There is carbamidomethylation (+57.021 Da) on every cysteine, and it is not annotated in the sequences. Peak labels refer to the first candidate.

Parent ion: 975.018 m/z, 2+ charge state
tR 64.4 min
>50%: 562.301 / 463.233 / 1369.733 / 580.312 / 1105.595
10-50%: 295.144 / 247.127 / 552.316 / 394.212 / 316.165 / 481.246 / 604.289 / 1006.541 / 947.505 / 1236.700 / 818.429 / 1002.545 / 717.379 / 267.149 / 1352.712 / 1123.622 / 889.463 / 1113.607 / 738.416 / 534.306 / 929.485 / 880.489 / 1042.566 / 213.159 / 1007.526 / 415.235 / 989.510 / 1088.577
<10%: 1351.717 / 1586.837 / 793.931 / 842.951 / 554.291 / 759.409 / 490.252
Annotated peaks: 247.127 is y2+, 490.252 is y5+, 604.289 is y6+, 717.379 is y7+, 818.429 is y8+, 889.463 is y9+, 1002.545 is y10+, 1369.733 is y14+, 295.144 is b2+, 394.212 is b3+, 481.246 is b4+, 580.312 is b5+, 947.505 is b9+, 1351.717 is y14-H2O+, 1352.712 is y14-NH3+, 463.233 is b4-H2O+, 562.301 is b5-H2O+, 929.485 is b9-H2O+, 1042.566 is b10-H2O+, 1113.607 is b11-H2O+, 1586.837 is b16-NH3+, 267.149 is a2+, 552.316 is a5+, 213.159 is int(VL)
Interpretation: FFVSVPGNVLATLNGSVLD, almost certain, 99%
Modified residues: none | Formula: C90H141N21O27 | Share of listed intensity explained: 75% | Species: Homo sapiens

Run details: Species sampled: Homo sapiens. Tandem mass spectra were obtained by HCD.